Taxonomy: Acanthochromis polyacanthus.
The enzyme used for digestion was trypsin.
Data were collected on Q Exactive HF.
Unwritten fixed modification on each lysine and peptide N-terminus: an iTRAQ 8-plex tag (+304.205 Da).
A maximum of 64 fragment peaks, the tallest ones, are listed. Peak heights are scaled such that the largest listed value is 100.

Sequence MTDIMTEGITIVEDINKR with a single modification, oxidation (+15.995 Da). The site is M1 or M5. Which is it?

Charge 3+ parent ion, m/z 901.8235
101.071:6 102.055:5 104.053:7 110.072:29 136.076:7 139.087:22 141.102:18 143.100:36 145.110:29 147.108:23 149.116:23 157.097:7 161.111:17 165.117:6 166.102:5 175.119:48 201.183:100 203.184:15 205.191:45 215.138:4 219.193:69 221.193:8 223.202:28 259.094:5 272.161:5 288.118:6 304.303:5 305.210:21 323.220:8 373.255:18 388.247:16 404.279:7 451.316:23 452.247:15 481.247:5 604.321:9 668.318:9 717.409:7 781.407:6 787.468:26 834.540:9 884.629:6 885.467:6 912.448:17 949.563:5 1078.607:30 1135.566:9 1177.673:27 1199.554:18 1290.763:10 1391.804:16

Assigned site M1: M(ox)TDIMTEGITIVEDINKR. What is seen for b1 at 452.247, b3 at 668.318 and b4 at 781.407 fits M1 and does not fit M5.

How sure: very strong, 99%
Assigned peaks: 175.119 is y1, 834.540 is y4, 949.563 is y5, 1078.607 is y6, 1177.673 is y7, 1290.763 is y8, 1391.804 is y9, 452.247 is b1, 668.318 is b3, 781.407 is b4, 912.448 is b5, 1199.554 is b8, 604.321 is b3-64, 717.409 is b4-64, 272.161 is GIT internal, 288.118 is TEG internal, 102.055 is immonium E, 104.053 is immonium M, 305.210 is whole tag